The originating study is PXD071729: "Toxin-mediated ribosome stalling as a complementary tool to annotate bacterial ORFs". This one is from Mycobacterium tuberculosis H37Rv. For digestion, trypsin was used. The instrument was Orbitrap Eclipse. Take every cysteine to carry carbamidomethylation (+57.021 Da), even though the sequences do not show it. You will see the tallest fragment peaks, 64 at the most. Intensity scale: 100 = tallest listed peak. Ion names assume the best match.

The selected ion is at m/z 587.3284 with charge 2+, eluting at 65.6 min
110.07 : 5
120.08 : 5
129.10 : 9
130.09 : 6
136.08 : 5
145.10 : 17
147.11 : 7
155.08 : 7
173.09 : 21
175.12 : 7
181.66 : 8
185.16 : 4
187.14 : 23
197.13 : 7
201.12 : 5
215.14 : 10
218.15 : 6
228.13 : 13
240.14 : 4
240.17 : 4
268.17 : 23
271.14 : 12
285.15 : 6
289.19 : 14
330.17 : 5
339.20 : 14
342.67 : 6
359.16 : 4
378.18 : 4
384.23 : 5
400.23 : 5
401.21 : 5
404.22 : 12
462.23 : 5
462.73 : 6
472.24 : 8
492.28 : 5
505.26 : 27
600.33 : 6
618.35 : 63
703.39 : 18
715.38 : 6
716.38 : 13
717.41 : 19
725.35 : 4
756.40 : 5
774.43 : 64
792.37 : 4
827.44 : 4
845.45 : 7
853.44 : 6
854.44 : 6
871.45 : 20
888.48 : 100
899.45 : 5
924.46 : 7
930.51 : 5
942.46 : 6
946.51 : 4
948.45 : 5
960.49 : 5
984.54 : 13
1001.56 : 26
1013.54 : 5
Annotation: y1-H2O = 129.10, y1-NH3 = 130.09, a2 = 145.10, y1 = 147.11, b2-H2O = 155.08, b2 = 173.09, internal TI-CO = 187.14, internal TI-H2O = 197.13, y2-NH3 = 201.12, internal TI = 215.14, y2 = 218.15, internal IN = 228.13, b3-H2O = 268.17, internal NGV = 271.14, internal ING = 285.15, y3 = 289.19, internal LTD = 330.17, internal TDAA = 359.16, internal INGV = 384.23, internal LTDA = 401.21, y4 = 404.22, y10-H2O++ = 492.28, y5 = 505.26, y6 = 618.35, y7 = 717.41, y8 = 774.43, y9-NH3 = 871.45, y9 = 888.48, y10-NH3 = 984.54, y10 = 1001.56
Putative IDs:
1) ATINGVLTDAAK: 0.99
Mass error: +1.8 ppm; Intensity explained: 73%; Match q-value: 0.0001; From protein: ESX-2 secretion system protein EccA2 (eccA2, P9WPH7); Taxon: Mycobacterium tuberculosis; Measured neutral mass: 1172.642 Da; Order not shown by the fragments: A1-T2